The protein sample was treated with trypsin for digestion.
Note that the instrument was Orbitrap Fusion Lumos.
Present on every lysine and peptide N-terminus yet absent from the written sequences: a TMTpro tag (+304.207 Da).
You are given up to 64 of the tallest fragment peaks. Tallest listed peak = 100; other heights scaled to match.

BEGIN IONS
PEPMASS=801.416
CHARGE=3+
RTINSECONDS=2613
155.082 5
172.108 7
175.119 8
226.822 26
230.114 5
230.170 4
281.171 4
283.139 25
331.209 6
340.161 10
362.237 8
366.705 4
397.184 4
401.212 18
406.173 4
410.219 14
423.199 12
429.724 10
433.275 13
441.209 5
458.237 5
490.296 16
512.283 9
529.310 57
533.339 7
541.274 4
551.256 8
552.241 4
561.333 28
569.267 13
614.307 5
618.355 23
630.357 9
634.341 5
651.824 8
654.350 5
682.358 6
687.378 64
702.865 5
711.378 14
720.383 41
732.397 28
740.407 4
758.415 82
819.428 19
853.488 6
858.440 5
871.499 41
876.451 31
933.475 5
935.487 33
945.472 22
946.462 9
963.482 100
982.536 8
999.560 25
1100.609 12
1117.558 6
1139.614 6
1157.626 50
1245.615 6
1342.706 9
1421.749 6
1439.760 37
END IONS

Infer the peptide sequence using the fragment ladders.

A precursor at m/z 801.416 with charge 3+ means a neutral mass of 2401.226 Da.

y fragments, read from the C-terminus, starting with one water and one proton (19.018):
y1 175.119: +156.101 = R
y(n) 331.209: +156.090 = a gap consistent with R, or G + V
y(n) 529.310: +198.101 = a gap consistent with P + T
y(n) 630.357: +101.047 = T
y(n) 687.378: +57.021 = G
y(n) 758.415: +71.037 = A
y(n) 871.499: +113.084 = L/I
y(n) 999.560: +128.061 = Q
y(n) 1100.609: +101.049 = T
y(n) 1157.626: +57.017 = G
y(n) 1342.706: +185.080 = a gap consistent with A + N, or G + Q
y(n) 1439.760: +97.054 = P
From the end of the y ladder to the whole peptide (MH+): 962.47 = a gap (residues unknown)

b ladder, starting at 1.007 for a proton, read from the N-terminus:
b1 362.237: +361.230 = G with the terminal +304.21
b2 433.275: +71.038 = A
b3 490.296: +57.021 = G
b4 561.333: +71.037 = A
b5 618.355: +57.022 = G
b6 732.397: +114.042 = N
b7 819.428: +87.031 = S
b8 876.451: +57.023 = G
b9 963.482: +87.031 = S
b11 1117.558: +154.076 = a gap consistent with G + P
b12 1245.615: +128.057 = Q

Across the two ladders, b 1117.558 to the complement of y 1342.706: 57.02 = G

Sequence with mass gaps: GAGAGNSGSPGQGTQLAGT{198.101}{156.090}R. L is written for L/I.

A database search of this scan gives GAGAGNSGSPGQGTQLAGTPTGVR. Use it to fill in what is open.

The gap of 198.101 is PT, calculated 198.100.
The gap of 156.090 is GV, calculated 156.090.
Whole peptide: calculated 2401.227 Da, measured 2401.226.

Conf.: high
Fragment annotation:
ion	m/z
y_1	175.119
y_3	331.209
y_5	529.310
y_6	630.357
y_7	687.378
y_8	758.415
y_9	871.499
y_10	999.560
y_11	1100.609
y_12	1157.626
y_14	1342.706
y_15	1439.760
y_15 2+	720.383
b_1	362.237
b_2	433.275
b_3	490.296
b_4	561.333
b_5	618.355
b_6	732.397
b_7	819.428
b_8	876.451
b_9	963.482
b_11	1117.558
b_12	1245.615
y_5-NH3	512.283
y_8-H2O	740.407
y_9-H2O	853.488
y_10-NH3	982.536
y_12-H2O	1139.614
y_13-H2O 2+	634.341
y_15-H2O	1421.749
y_15-H2O 2+	711.378
b_8-H2O	858.440
b_9-H2O	945.472
b_9-NH3	946.462
a_4	533.339
a_9	935.487
int(PG)	155.082
int(TQ)	230.114
int(PGQ)	283.139
int(PGQG)	340.161
int(PGQGT)	441.209
int(PGQGTQ)	569.267